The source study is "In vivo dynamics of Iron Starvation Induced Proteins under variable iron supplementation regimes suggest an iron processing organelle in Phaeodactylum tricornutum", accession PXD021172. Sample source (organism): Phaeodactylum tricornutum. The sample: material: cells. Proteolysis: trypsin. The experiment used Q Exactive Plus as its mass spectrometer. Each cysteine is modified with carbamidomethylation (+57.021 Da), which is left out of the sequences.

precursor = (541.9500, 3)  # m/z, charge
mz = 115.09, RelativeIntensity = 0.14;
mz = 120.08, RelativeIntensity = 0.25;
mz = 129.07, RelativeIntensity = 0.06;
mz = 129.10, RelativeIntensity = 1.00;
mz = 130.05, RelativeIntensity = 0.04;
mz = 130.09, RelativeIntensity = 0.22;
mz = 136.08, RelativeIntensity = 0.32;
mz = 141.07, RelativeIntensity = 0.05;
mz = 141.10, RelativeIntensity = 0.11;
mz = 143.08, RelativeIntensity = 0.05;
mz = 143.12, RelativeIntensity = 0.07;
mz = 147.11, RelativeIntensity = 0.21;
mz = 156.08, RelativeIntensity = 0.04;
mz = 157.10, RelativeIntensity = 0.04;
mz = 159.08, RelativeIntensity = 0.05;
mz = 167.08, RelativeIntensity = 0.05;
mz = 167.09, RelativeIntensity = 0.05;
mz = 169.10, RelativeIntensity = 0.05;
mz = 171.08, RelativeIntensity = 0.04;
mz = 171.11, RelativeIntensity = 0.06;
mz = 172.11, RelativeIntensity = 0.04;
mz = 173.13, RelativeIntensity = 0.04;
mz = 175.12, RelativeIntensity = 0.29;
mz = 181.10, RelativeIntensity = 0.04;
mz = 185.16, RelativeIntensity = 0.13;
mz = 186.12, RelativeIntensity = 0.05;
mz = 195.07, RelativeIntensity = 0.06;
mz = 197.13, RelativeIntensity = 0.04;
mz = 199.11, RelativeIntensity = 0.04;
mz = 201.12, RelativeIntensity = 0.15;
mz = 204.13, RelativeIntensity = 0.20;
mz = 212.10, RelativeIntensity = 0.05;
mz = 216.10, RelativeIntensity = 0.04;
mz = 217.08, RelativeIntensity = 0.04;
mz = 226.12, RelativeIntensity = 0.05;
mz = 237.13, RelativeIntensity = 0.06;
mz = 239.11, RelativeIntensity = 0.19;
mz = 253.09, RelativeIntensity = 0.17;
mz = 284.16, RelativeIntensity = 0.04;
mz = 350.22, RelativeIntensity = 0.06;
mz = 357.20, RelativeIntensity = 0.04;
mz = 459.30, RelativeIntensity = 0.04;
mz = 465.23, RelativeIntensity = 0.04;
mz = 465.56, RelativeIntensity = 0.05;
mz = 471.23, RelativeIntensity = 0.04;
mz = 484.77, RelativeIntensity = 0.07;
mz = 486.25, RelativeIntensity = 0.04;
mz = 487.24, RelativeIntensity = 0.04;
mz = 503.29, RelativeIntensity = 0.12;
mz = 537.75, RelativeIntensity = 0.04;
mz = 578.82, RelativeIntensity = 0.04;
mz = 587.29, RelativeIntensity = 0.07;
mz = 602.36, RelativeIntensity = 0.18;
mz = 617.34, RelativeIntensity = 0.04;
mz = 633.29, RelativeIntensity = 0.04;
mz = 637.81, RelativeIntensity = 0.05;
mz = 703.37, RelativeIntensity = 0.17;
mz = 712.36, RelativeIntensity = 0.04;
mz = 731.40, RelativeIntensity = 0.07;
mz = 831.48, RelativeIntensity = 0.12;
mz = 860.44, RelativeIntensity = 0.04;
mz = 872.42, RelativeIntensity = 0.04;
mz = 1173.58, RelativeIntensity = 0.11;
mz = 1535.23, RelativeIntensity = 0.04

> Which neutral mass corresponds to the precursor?
Take the m/z, subtract 1.00728, multiply what remains by 3, and you get 1622.828 Da.

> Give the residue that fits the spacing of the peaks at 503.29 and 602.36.
Peak-to-peak difference 99.07; matches valine (V), residue mass 99.07.

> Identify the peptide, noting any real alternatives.
LVHTPSEEEVERAK [99%]

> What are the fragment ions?
- y1-H2O, 129.10
- y1-NH3, 130.09
- y1, 147.11
- a2, 185.16
- y2-NH3, 201.12
- b3, 350.22
- y6-H2O^2, 357.20
- y12^3, 471.23
- y8-H2O^2, 486.25
- y4, 503.29
- y10^2, 587.29
- y5, 602.36
- b6-H2O, 617.34
- y11^2, 637.81
- y6, 731.40
- y7, 860.44
- y10, 1173.58